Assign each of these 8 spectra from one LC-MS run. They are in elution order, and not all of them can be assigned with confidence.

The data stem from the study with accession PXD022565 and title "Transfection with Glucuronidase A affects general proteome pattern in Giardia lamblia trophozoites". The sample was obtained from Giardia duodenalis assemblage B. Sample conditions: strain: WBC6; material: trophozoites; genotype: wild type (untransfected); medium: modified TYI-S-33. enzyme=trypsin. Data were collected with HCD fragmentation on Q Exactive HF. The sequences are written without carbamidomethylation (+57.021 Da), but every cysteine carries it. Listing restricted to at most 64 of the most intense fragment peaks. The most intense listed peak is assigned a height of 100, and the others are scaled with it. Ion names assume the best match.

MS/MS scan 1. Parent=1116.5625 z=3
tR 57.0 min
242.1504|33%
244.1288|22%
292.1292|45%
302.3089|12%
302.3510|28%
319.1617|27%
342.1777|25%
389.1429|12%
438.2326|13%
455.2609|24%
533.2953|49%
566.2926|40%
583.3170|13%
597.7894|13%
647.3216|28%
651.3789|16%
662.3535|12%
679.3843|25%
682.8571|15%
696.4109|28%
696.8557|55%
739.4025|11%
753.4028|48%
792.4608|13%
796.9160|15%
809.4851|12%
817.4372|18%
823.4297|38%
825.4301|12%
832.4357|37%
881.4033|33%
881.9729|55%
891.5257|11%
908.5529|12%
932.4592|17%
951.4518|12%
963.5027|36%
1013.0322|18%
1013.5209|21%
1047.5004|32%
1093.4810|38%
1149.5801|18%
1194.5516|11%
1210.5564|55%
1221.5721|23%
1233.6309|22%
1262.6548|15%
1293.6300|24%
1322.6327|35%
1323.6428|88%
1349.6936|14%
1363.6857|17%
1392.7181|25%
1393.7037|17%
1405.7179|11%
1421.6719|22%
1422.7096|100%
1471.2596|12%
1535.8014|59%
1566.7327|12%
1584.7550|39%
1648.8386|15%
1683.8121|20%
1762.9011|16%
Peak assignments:
y2 +SW: 292.1292
y7: 881.4033
y9 +PD: 1093.4810
y10 +K: 1221.5721
y11 +T: 1322.6327
y12 +V: 1421.6719
y13 +Y: 1584.7550
y14 +V: 1683.8121
b2 +KD: 244.1288
b10: 1194.5516
b10++: 597.7894
b11 +V: 1293.6300
b11++: 647.3216
b12 +V: 1392.7181
b12++: 696.8557
b13++ +I: 753.4028
b14++ +S: 796.9160
b15++ +A: 832.4357
b16 +V: 1762.9011
b16++: 881.9729
b17++ +Y: 963.5027
b18++ +V: 1013.0322
b22++: 1233.6309
b24++ +PY: 1363.6857
y3-H2O: 389.1429
y13-H2O: 1566.7327
b15-H2O++: 823.4297
b25-NH3++: 1405.7179
internal KPDP: 438.2326
y11 M+1: 1323.6428
Putative peptide: KDPQDRPLEDVVISAVYVTKPDPYTLDSW as its M+1 isotope - secure
Calculated monoisotopic mass: 3345.6769 Da; Bonds covered: 15 of 28; Source protein: Peptidyl-prolyl cis-trans isomerase (QR46_2731, A0A132NT56); Taxon: Giardia duodenalis; Measured neutral mass: 3346.666 Da (M+1 peak); Order not fixed by the main ion series: K1-D2, P3-D10, P21-D22, P23-Y24, T25-D27, S28-W29

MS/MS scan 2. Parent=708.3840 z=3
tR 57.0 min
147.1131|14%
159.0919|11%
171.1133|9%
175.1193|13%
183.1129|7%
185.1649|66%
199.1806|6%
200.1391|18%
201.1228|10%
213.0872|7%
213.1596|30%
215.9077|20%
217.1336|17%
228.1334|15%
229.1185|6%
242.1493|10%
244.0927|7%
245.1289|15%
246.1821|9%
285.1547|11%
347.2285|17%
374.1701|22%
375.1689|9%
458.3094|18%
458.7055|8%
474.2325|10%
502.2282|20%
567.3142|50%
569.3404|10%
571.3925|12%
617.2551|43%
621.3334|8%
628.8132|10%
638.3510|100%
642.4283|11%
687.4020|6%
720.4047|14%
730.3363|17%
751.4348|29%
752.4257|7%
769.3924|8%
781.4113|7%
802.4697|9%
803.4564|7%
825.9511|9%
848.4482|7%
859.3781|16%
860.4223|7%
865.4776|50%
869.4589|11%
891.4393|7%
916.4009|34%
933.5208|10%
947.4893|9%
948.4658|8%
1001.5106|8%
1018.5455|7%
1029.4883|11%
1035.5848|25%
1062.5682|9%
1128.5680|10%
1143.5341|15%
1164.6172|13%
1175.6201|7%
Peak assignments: no assignments
Putative peptide: not identified
Measured neutral mass: 2122.130 Da

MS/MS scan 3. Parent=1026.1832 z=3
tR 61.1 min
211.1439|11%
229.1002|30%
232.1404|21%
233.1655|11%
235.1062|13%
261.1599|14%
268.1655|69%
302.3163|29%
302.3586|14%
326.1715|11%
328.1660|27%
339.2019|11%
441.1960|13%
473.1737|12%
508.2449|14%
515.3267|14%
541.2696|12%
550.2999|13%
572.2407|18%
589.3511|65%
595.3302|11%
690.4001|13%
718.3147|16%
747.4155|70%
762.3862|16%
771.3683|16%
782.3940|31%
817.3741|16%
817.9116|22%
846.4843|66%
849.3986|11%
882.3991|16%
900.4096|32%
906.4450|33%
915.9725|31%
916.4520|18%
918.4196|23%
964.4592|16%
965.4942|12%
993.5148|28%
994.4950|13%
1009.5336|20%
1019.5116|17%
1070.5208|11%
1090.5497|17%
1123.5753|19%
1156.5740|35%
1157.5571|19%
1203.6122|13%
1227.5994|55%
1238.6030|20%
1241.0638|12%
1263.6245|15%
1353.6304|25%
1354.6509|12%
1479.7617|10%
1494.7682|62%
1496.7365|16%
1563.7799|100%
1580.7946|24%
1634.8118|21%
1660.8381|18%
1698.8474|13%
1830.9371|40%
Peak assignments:
y2 +GR: 232.1404
y5 +PFL: 589.3511
y6 +T: 690.4001
y7 +G: 747.4155
y8 +V: 846.4843
y9 +Y: 1009.5336
y10 +N: 1123.5753
y11 +D: 1238.6030
y12 +D: 1353.6304
y14 +PL: 1563.7799
y14++: 782.3940
y15 +A: 1634.8118
y15++: 817.9116
y17 +PV: 1830.9371
y17++: 915.9725
y18++ +V: 965.4942
b6: 718.3147
b8 +SL: 918.4196
b4-NH3: 473.1737
b5-NH3: 572.2407
b8-H2O: 900.4096
internal LP: 211.1439
internal PM: 229.1002
internal FL-CO: 233.1655
internal FL: 261.1599
internal PVA: 268.1655
internal PLD: 326.1715
internal PMV: 328.1660
internal PLDD: 441.1960
internal PMVPVA: 595.3302
Putative peptide: QTEMVESLPMVPVAPLDDNYVGTPFLGR as its M+1 isotope - secure
Calculated monoisotopic mass: 3074.5093 Da; Bonds covered: 15 of 27; Measured neutral mass: 3075.528 Da (M+1 peak); Order not fixed by the main ion series: Q1-E6, S7-L8, P9-M10, P12-V13, P15-L16, P24-L26, G27-R28

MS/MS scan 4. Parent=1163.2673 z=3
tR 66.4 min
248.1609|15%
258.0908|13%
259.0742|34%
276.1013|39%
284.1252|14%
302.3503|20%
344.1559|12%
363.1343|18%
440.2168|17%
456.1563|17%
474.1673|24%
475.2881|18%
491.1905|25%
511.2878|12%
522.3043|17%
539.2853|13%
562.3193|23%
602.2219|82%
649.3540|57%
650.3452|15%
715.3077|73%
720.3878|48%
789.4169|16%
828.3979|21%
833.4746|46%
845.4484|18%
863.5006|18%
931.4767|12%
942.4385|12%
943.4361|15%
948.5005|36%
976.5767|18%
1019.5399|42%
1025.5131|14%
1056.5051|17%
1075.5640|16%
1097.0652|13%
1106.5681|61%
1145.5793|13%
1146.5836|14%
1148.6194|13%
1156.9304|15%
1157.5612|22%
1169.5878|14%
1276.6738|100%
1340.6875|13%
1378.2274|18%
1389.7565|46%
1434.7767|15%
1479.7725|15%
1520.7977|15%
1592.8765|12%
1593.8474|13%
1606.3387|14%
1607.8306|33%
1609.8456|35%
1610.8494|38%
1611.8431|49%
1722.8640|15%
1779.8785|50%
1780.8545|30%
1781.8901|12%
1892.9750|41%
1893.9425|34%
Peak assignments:
y2 +TK: 248.1609
y4 +NL: 475.2881
y5 +S: 562.3193
y6 +S: 649.3540
y7 +A: 720.3878
y8 +L: 833.4746
y9 +D: 948.5005
y10 +A: 1019.5399
y11 +S: 1106.5681
y13 +IG: 1276.6738
y14 +L: 1389.7565
y15 +M: 1520.7977
y16 +S: 1607.8306
y17 +D: 1722.8640
y18 +G: 1779.8785
y19 +L: 1892.9750
y27++: 1378.2274
y28++ +I: 1434.7767
y31++ +SQQ: 1606.3387
b2 +QM(ox): 276.1013
b3 +S: 363.1343
b4 +Q: 491.1905
y9-NH3: 931.4767
y12-H2O: 1145.5793
b2-H2O: 258.0908
b2-NH3: 259.0742
b4-NH3: 474.1673
b5-NH3: 602.2219
b6-NH3: 715.3077
b7-NH3: 828.3979
b8-H2O: 942.4385
b9-NH3: 1056.5051
b10-NH3: 1169.5878
b12-H2O: 1340.6875
b15-H2O++: 845.4484
b20-H2O++: 1097.0652
precursor-H2O+++: 1156.9304
internal SQQ: 344.1559
b8-H2O M+1: 943.4361
y12-H2O M+1: 1146.5836
Putative peptide: QM(ox)SQQILDLLATHVLGDSMLIGSADLASSNLTK as its M+1 isotope - secure
Calculated monoisotopic mass: 3485.7746 Da; Bonds covered: 21 of 32; Source protein: Transketolase (QR46_3322, A0A132NRR6); Taxon: Giardia duodenalis; Measured neutral mass: 3486.780 Da (M+1 peak); Order not fixed by the main ion series: Q1-M2, L7-V14, I21-G22, N30-L31, T32-K33

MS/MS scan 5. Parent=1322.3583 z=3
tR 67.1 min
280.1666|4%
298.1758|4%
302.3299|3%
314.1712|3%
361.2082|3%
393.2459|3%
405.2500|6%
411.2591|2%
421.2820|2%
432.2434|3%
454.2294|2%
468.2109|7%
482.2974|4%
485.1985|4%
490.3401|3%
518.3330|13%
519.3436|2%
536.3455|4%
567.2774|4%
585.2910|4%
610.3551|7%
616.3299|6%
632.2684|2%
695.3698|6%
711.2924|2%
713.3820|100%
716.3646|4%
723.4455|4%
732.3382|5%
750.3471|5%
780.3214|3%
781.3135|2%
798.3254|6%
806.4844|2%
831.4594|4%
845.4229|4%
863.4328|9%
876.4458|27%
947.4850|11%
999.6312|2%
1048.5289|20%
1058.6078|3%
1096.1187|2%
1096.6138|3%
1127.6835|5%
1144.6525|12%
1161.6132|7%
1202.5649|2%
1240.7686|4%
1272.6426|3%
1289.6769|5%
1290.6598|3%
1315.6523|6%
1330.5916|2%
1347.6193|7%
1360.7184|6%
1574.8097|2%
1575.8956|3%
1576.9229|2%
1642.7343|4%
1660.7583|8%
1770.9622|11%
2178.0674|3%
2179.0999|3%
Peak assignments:
y3 +DVK: 361.2082
y4 +A: 432.2434
y6 +PS: 616.3299
y7 +P: 713.3820
y8 +Y: 876.4458
y9 +A: 947.4850
y10 +T: 1048.5289
y11 +L: 1161.6132
y12 +Q: 1289.6769
y13 +A: 1360.7184
y17: 1770.9622
y21++: 1096.1187
b3 +LEA: 314.1712
b7: 716.3646
b8 +F: 863.4328
b13: 1347.6193
b16 +PES: 1660.7583
y7-H2O: 695.3698
y12-NH3: 1272.6426
b8-H2O: 845.4229
b13-NH3: 1330.5916
b16-H2O: 1642.7343
internal PVT-H2O: 280.1666
internal PVT: 298.1758
internal LPVT: 411.2591
internal PPLL: 421.2820
internal PPSAD: 468.2109
internal PVTLA: 482.2974
internal PTDGN: 485.1985
internal PPLLP: 518.3330
internal PPSADV: 567.2774
internal PVTLAQ: 610.3551
y21++ M+1: 1096.6138
Putative peptide: LEALSAMFPTDGNPESP(ox)PPLLPVTLAQLTAYPPSADVK as its M+1 isotope - uncertain or LEALSAMFPTDGNP(ox)ESPPPLLPVTLAQLTAYPPSADVK as its M+1 isotope - outside chance or LEALSAMFPTDGNPESPP(ox)PLLPVTLAQLTAYPPSADVK as its M+1 isotope - outside chance or LEALSAMFPTDGNPESPPP(ox)LLPVTLAQLTAYPPSADVK as its M+1 isotope - outside chance
Measured neutral mass: 3964.053 Da (M+1 peak)

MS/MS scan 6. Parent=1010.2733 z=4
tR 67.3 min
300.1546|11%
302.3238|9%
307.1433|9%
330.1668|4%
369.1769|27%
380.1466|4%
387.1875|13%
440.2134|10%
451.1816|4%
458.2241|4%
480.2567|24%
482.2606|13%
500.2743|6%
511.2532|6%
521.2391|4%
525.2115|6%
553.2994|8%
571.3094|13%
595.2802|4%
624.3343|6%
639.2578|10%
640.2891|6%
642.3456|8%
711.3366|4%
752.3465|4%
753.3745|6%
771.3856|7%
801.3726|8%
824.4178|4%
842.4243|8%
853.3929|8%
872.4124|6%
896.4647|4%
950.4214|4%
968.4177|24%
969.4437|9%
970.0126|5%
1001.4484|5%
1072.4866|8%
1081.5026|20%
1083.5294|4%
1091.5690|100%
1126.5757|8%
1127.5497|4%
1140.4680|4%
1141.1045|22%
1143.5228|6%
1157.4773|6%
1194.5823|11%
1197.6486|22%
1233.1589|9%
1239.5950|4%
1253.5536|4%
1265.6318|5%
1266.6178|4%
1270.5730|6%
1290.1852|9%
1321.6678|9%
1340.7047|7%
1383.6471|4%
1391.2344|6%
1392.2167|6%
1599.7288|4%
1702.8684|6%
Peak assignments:
y4: 480.2567
y5 +D: 595.2802
y13: 1321.6678
y20++: 1091.5690
y21++ +V: 1141.1045
y22++ +L: 1197.6486
y23++ +A: 1233.1589
y24++ +N: 1290.1852
y25++ +T: 1340.7047
y26++ +T: 1391.2344
b3 +DAL: 300.1546
b4 +S: 387.1875
b5 +L: 500.2743
b6 +A: 571.3094
b7 +A: 642.3456
b8 +E: 771.3856
b9 +A: 842.4243
b12 +GNL: 1126.5757
b4-H2O: 369.1769
b5-H2O: 482.2606
b6-H2O: 553.2994
b7-H2O: 624.3343
b8-H2O: 753.3745
b9-H2O: 824.4178
internal NLET: 458.2241
internal PFFE: 521.2391
Putative peptide: DALSLAAEAGNLETTNALVPFFELARPSTGLSALDYAAR as its M+2 isotope - probable
Calculated monoisotopic mass: 4035.0589 Da; Bonds covered: 18 of 38; Measured neutral mass: 4037.064 Da (M+2 peak); Order not fixed by the main ion series: D1-L3, G10-L12, P20-R26, P27-L34, Y36-R39

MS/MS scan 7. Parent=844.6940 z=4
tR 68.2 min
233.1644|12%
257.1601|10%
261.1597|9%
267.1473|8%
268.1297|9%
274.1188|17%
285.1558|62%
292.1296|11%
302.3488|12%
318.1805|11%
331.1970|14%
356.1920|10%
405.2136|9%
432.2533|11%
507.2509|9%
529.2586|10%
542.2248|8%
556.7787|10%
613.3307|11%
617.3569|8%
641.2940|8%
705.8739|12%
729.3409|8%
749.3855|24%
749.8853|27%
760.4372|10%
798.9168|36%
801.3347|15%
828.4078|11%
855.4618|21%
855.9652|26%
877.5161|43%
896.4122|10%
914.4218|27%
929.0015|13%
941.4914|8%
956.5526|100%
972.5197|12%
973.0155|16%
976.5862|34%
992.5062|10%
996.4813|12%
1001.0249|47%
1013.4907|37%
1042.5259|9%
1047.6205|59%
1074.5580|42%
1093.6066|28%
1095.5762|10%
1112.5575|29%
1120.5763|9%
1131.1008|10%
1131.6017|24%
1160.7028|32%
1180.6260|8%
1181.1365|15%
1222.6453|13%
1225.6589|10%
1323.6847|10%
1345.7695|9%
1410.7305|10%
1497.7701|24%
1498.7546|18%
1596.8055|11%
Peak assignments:
y4: 432.2533
y7 +NTI: 760.4372
y9 +PV: 956.5526
y10 +H: 1093.6066
y11 +E: 1222.6453
y12 +T: 1323.6847
y13 +S: 1410.7305
y13++: 705.8739
y14 +S: 1497.7701
y14++: 749.3855
y15 +V: 1596.8055
y15++: 798.9168
y16++ +L: 855.4618
y17++ +F: 929.0015
y18++ +S: 972.5197
y19++ +G: 1001.0249
y20++ +F: 1074.5580
y21++ +I: 1131.1008
y22++ +V: 1180.6260
b3 +NGI: 285.1558
b4 +A: 356.1920
b9: 801.3347
b10 +I: 914.4218
b11 +V: 1013.4907
b12 +V: 1112.5575
b13 +I: 1225.6589
y19-NH3++: 992.5062
b3-H2O: 267.1473
b3-NH3: 268.1297
b10-H2O: 896.4122
b11-NH3: 996.4813
b16-H2O: 1498.7546
a3: 257.1601
internal IF-CO: 233.1644
internal IF: 261.1597
internal FGS-H2O: 274.1188
internal FGS: 292.1296
internal IFG: 318.1805
internal IFGS: 405.2136
y14++ M+1: 749.8853
y16++ M+1: 855.9652
y18++ M+1: 973.0155
y21++ M+1: 1131.6017
y22++ M+1: 1181.1365
Putative peptide: NGIAASGDDIVVIFGSFLVSSTEHPVNTIGTVR as its M+3 isotope - secure
Calculated monoisotopic mass: 3371.7361 Da; Bonds covered: 20 of 32; Measured neutral mass: 3374.747 Da (M+3 peak); Order not fixed by the main ion series: N1-I3, A5-D9, P25-V26, N27-I29, G30-R33

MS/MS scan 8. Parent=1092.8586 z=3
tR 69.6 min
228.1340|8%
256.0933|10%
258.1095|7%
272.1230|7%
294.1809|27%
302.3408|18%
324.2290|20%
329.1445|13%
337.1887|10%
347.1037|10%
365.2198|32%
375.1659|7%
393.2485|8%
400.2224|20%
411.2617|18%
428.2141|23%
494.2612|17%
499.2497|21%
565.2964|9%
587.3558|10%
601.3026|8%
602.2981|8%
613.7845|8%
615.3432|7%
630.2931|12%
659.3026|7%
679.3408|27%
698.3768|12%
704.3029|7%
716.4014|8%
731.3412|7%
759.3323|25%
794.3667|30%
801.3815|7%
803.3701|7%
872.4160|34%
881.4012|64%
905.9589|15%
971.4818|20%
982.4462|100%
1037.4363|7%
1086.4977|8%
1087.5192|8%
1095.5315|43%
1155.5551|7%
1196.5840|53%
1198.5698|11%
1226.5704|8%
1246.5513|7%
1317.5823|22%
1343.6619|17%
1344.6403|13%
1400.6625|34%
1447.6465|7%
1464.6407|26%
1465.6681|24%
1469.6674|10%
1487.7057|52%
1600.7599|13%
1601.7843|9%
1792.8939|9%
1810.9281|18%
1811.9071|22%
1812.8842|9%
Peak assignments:
y2 +FK: 294.1809
y3 +A: 365.2198
y4 +E: 494.2612
y5 +A: 565.2964
y6 +N: 679.3408
y7 +D: 794.3667
y8 +S: 881.4012
y9 +T: 982.4462
y10 +L: 1095.5315
y11 +T: 1196.5840
y12 +F: 1343.6619
y13 +G: 1400.6625
y14 +S: 1487.7057
y15 +L: 1600.7599
y17 +PL: 1810.9281
y17++: 905.9589
b3 +AAE: 272.1230
b4 +G: 329.1445
b5 +V: 428.2141
b6 +A: 499.2497
b7 +M: 630.2931
b8 +E: 759.3323
b9 +L: 872.4160
b10 +V: 971.4818
b11 +D: 1086.4977
b12 +C: 1246.5513
b13 +A: 1317.5823
b14 +F: 1464.6407
y14-H2O: 1469.6674
y17-H2O: 1792.8939
a7: 602.2981
a8: 731.3412
internal GVA: 228.1340
internal AEG: 258.1095
internal PLL: 324.2290
internal DCA: 347.1037
internal PLLS: 411.2617
Putative peptide: AAEGVAMELVDCAFPLLSGFTLTSDNAEAFK as its M+2 isotope - secure
Calculated monoisotopic mass: 3273.5574 Da; Bonds covered: 26 of 30; Measured neutral mass: 3275.554 Da (M+2 peak); Order not fixed by the main ion series: A1-E3, P15-L16, F30-K31